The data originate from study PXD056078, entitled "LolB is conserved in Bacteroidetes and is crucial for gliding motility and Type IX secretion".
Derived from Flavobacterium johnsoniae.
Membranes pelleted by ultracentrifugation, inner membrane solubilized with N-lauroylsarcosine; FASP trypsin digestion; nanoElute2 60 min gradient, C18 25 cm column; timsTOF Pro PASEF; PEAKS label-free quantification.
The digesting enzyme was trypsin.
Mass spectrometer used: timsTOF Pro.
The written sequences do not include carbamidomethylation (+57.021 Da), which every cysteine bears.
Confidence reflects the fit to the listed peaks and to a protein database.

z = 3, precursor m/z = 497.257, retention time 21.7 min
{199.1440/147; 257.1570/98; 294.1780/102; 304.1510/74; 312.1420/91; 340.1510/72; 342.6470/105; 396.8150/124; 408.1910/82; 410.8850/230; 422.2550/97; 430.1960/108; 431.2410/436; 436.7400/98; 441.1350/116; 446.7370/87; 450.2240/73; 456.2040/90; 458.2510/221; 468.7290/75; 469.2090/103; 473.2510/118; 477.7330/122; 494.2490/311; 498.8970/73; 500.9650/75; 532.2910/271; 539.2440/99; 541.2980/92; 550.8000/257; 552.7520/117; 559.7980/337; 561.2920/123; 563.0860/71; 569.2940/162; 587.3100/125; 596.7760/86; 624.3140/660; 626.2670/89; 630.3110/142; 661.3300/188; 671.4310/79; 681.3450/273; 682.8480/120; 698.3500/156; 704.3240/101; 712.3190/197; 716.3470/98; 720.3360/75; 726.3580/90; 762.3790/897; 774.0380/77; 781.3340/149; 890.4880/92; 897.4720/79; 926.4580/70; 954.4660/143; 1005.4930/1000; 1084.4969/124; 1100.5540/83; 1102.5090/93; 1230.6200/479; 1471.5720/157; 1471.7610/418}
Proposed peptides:
- EIEIDKTETHFK, probability 99%
Modifications: none
Monoisotopic mass: 1488.7460 Da
Matched intensity: 47%
Bonds covered: 9 of 11
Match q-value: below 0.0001
Residues whose order the peaks leave open: E1-I2, F11-K12
Identified fragments:
- y2, 294.18
- y3, 431.24
- y7-H2O 2+, 436.74
- y8-H2O 2+, 494.25
- y4, 532.29
- y9-H2O 2+, 550.80
- y9 2+, 559.80
- y10 2+, 624.31
- y5, 661.33
- y6, 762.38
- y7, 890.49
- y8, 1005.49
- y9-H2O, 1100.55
- y10-NH3, 1230.62